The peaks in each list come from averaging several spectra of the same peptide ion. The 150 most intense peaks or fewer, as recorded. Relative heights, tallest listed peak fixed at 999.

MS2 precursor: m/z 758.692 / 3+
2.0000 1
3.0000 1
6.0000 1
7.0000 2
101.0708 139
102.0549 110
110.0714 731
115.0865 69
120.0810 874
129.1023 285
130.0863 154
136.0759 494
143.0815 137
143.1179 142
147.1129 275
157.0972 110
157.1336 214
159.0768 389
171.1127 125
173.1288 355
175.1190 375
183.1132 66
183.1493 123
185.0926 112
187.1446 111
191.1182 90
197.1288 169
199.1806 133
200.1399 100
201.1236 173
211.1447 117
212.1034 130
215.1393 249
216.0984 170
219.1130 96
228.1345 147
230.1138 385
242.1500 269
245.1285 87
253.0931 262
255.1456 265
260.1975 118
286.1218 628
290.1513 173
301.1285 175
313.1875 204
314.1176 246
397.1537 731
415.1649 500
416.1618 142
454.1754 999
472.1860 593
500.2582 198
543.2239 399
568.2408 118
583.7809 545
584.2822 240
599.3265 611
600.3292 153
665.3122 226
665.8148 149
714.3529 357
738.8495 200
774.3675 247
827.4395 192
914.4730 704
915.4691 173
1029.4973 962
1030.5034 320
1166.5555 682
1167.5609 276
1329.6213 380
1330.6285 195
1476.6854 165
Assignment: C[Pyro-carbamidomethyl]GITGALAAFYHDSLDVNNPR (0.99)
Calculated mass: 2273.0535 Da | Backbone bonds with an ion: 15 of 20 | Protein match: Citrate synthase (gltA, P0ABH7) | Protein positions: 136-156 | Species: Escherichia coli
Fragment assignments:
mz,ion
175.12,y1
500.26,y4
599.33,y5
714.35,y6
827.44,y7
914.47,y8
1029.50,y9
1166.56,y10
583.78,y10^2+
1329.62,y11
665.31,y11^2+
1476.69,y12
738.85,y12^2+
774.37,y13^2+
314.12,b3
415.16,b4
472.19,b5
543.22,b6
255.15,y2-NH3
397.15,b4-H2O
454.18,b5-H2O
286.12,a3
115.09,int. AA-CO
143.08,int. AA
143.12,int. GI-CO
159.08,int. TG
171.11,int. GI
173.13,int. SL-CO
183.11,int. SL-H2O
187.14,int. IT-CO
191.12,int. AF-CO
197.13,int. IT-H2O
201.12,int. SL
212.10,int. NP
215.14,int. IT
219.11,int. AF
230.11,int. TGA
242.15,int. GAL
253.09,int. HD
290.15,int. AAF
301.13,int. YH
313.19,int. GALA
416.16,int. YHD
110.07,Imm-H
120.08,Imm-F
136.08,Imm-Y
584.28,y10^2+ iso1
600.33,y5 iso1
665.81,y11^2+ iso1
915.47,y8 iso1
1030.50,y9 iso1
1167.56,y10 iso1
1330.63,y11 iso1

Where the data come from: Sample: Escherichia coli. Fragmentation was done with HCD.